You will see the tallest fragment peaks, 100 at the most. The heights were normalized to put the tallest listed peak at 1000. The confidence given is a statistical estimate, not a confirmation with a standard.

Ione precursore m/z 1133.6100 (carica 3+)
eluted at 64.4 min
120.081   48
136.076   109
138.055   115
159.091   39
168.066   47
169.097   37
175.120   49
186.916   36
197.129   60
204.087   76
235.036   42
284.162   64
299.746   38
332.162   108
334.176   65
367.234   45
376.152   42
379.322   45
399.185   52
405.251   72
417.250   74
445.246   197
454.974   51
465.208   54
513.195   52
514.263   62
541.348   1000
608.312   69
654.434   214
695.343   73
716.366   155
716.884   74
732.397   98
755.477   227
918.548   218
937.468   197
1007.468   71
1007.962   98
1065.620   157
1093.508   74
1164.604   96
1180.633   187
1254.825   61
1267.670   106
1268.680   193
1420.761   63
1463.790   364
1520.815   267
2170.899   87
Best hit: PAYLYSLEVQLTAQTSLGPVSDFYTLPVGIR
Probability correct: 99%
Lower-ranked matches: nothing close
Molecular formula: C158H244N36O47 | Calculated mass: 3397.7810 Da | Precursor mass error: +8.0 ppm | From protein: Beta-glucuronidase (GUSB, P08236) | Location: 297-327 | Taxon: Homo sapiens | Order taken from the database: P1-A2, L7-E8, V9-Q10, L11-L17, P19-V20, P27-I30
Fragment assignments:
120.081,F immonium
136.076,Y immonium
169.097,b2
175.120,y1
197.129,int PV
284.162,int PVS
332.162,b3
367.234,int LGPV
417.250,a4
445.246,b4
541.348,y5
608.312,b5
654.434,y6
695.343,b6
732.397,y13 2+
755.477,y7
918.548,y8
937.468,b8
1065.620,y9
1164.604,b10
1180.633,y10
1267.670,y11
1463.790,y13
1520.815,y14

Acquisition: Species sampled: Homo sapiens. Digestion protease: trypsin. Fragmentation technique: HCD.